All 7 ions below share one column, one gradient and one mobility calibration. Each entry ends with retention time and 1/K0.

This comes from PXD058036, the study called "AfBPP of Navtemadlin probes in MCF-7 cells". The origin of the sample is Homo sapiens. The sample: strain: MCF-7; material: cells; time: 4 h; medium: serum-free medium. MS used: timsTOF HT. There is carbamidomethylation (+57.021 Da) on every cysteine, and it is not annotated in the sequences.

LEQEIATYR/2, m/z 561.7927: 7.1 min, 1/K0 0.888
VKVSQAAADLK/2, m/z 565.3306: 5.9 min, 1/K0 0.904
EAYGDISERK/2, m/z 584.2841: 4.2 min, 1/K0 0.883
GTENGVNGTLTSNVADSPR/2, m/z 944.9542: 7.5 min, 1/K0 1.153
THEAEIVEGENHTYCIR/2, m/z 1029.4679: 7.5 min, 1/K0 1.200
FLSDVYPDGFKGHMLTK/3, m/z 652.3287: 13.2 min, 1/K0 0.888
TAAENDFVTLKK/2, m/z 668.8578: 7.6 min, 1/K0 0.968